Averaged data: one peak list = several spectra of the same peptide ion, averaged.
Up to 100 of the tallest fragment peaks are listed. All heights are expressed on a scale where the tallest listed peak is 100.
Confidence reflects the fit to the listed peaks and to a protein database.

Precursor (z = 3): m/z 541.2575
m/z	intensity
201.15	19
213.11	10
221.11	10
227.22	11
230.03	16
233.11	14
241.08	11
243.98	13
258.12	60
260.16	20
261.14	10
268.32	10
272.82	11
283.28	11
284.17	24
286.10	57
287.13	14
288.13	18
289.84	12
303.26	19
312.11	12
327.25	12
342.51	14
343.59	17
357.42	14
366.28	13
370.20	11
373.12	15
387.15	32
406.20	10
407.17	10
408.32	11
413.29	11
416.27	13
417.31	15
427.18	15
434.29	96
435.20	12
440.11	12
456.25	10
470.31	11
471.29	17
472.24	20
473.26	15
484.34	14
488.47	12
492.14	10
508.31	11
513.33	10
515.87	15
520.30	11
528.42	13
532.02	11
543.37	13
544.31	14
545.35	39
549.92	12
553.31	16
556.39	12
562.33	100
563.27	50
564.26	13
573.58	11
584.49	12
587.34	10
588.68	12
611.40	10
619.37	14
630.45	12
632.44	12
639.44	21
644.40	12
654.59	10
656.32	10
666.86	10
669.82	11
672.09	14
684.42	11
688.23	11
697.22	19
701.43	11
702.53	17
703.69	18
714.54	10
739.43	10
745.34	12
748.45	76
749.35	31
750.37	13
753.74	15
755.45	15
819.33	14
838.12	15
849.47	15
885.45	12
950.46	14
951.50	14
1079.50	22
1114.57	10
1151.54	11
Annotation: a2 at 258.12; b2 at 286.10; y2 at 303.26; b6++ at 387.15; y3-H2O or y6-H2O++ at 416.27; y3 at 434.29; y3 isotope at 435.20; b3 at 472.24; b4 at 543.37; y4-H2O at 544.31; y4-NH3 at 545.35; y4 at 562.33; y5 at 748.45; y5 isotope at 749.35; b6-H2O at 755.45; y6 at 849.47; y7 at 950.46; y8 at 1079.50
ID: VWWAETTWQMQR
Match probability: 0.99
PTMs: none | Explained intensity: 37% | Backbone bonds with an ion: 9 of 11 | Protein match: Phosphoribosylformylglycinamidine synthase (purL, P15254) | Species: Escherichia coli | Order taken from the database: V1-W2, Q11-R12

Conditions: Origin (species): Escherichia coli. Ion dissociation was performed by HCD. The fragment scans are low resolution (about ±0.5 m/z).